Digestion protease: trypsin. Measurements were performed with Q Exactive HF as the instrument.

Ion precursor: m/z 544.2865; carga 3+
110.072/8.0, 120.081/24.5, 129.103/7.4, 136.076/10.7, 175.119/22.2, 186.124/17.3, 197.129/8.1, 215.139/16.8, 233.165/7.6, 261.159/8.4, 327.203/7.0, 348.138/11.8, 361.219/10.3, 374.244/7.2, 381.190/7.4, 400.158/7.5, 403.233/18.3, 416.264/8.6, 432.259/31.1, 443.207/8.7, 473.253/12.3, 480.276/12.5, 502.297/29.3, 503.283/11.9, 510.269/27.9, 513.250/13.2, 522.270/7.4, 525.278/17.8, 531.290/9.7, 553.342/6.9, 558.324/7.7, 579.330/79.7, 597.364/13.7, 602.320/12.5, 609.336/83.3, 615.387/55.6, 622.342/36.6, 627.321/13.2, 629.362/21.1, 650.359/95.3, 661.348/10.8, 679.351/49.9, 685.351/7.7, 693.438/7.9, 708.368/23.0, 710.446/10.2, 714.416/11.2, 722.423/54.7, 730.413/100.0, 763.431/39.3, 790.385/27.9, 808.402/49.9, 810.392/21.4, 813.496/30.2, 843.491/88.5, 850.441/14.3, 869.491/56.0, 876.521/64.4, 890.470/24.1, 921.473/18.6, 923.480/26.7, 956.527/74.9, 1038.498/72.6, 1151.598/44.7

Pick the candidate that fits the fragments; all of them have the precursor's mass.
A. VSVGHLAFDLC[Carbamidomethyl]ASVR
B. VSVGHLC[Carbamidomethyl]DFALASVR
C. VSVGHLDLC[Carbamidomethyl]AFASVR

C.

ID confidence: confident
Peak labels: {"110.072": "imm. H", "120.081": "imm. F", "175.119": "y1", "361.219": "y3", "381.190": "int(SVGH)", "432.259": "y4", "579.330": "y5", "650.359": "y6", "708.368": "b7", "810.392": "y7", "923.480": "y8", "1038.498": "y9", "1151.598": "y10"}
Probably mixed in: EIIDLVLDR (2+, m/z 543.32): y3 403.233, y4 502.297, y5 615.387, y6 730.413, y7 843.491